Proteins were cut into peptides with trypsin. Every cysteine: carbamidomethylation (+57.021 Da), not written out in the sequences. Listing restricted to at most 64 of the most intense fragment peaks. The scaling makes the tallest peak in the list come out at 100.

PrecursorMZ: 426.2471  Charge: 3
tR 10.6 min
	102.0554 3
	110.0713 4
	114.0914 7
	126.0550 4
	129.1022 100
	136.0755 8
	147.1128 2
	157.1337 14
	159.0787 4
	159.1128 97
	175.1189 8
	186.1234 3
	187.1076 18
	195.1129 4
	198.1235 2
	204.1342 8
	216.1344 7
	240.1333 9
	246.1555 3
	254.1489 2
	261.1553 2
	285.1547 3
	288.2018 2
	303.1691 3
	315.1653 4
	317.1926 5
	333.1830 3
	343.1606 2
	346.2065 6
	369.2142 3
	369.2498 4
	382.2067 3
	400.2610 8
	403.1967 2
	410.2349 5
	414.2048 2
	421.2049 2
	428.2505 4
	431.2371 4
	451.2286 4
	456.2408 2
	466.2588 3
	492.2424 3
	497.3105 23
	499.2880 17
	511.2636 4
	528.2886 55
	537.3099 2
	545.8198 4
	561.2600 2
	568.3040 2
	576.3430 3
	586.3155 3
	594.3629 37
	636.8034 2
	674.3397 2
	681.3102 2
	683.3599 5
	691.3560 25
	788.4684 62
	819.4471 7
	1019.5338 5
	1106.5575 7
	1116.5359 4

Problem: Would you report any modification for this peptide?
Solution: No, there is none to report.

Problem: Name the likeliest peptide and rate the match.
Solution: SVSSKPPPPPVGK, 99%

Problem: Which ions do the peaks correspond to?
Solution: 147.1128 = y1; 204.1342 = y2; 400.2610 = y4; 497.3105 = y5; 594.3629 = y6; 346.2065 = y7++; 788.4684 = y8; 545.8198 = y11++; 187.1076 = b2; 586.3155 = b6; 683.3599 = b7; 537.3099 = b11++; 129.1022 = y1-H2O; 186.1234 = y2-H2O; 343.1606 = b4-H2O; 568.3040 = b6-H2O; 285.1547 = b6-NH3++; 333.1830 = b7-H2O++; 382.2067 = b8-NH3++; 528.2886 = b11-H2O++; 159.1128 = a2; 195.1129 = int(PP); 198.1235 = int(SK-H2O); 216.1344 = int(SK); 254.1489 = int(PVG); 303.1691 = int(SSK)

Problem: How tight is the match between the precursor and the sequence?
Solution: The error is +0.6 ppm relative to the theoretical m/z of 426.2468.

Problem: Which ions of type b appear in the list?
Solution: b2, b6, b7 and b11.